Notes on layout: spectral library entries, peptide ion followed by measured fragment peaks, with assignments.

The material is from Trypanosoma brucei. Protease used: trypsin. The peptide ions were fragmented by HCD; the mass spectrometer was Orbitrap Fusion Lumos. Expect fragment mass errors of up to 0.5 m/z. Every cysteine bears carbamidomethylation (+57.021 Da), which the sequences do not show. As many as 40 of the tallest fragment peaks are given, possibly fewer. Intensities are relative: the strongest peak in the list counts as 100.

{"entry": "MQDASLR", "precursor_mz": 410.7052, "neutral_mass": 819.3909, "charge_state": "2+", "peak_list": [[101.16, 12], [104.10, 100], [110.14, 27], [120.08, 12], [122.12, 40], [129.10, 28], [130.10, 13], [136.10, 13], [147.08, 13], [149.09, 29], [158.08, 21, "y1-NH3+"], [167.10, 13], [175.08, 50, "y1+"], [195.10, 34], [197.16, 24], [215.12, 20], [225.18, 19], [232.07, 12, "a2+"], [248.14, 12], [269.14, 13], [271.14, 12, "y2-NH3+"], [288.20, 13, "y2+"], [296.11, 22], [297.09, 55], [310.20, 22], [322.17, 12], [327.13, 11], [336.34, 15], [357.21, 14, "y3-H2O+ or b3-H2O+"], [375.23, 19, "y3+ or b3+"], [393.27, 36], [440.26, 14], [446.23, 57, "y4+"], [515.32, 32], [537.34, 27], [561.30, 68, "y5+"], [562.32, 20, "y5+ 13C"], [672.36, 25, "y6-NH3+"], [673.37, 13, "y6-NH3+ 13C"], [689.39, 23, "y6+"]]}
Assignment confidence: 99%